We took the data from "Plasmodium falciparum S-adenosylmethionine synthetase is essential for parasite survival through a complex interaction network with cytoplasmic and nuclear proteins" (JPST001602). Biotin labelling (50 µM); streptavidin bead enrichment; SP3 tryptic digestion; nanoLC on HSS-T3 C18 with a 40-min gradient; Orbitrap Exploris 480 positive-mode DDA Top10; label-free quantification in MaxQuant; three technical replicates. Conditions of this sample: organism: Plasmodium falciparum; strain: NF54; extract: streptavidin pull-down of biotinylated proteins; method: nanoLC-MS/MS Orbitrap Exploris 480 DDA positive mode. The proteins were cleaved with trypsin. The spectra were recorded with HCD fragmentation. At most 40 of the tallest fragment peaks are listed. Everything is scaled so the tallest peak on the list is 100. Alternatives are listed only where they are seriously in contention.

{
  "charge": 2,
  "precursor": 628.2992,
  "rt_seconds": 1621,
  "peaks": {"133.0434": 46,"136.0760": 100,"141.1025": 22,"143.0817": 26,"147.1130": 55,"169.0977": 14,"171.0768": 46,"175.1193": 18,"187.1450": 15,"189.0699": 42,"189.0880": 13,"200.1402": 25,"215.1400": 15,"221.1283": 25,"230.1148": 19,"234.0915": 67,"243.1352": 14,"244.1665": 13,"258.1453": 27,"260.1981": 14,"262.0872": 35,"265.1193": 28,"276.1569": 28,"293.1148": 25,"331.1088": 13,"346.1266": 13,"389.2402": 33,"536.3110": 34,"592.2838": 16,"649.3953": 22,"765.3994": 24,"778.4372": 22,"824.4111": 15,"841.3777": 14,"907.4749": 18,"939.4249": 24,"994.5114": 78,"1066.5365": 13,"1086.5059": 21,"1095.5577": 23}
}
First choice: C[+57.0215]TSEELFLEK
Confidence: 99%
Next best: none in contention
Mods: carbamidomethylation on C1
Molecular formula: C54H86N12O20S
Precursor error: +2.9 ppm
Matched intensity: 54%
Backbone bonds with an ion: 9 of 9
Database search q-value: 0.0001
Neutral mass: 1254.584 Da
Fragment assignments:
133.0434: a1
147.1130: y1
171.0768: int TS-H2O
189.0880: int TS
215.1400: int EL-CO
234.0915: a2
243.1352: int EL
258.1453: y2-H2O
262.0872: b2
276.1569: y2
331.1088: b3-H2O
346.1266: int SEE
389.2402: y3
536.3110: y4
649.3953: y5
778.4372: y6
907.4749: y7
994.5114: y8
1095.5577: y9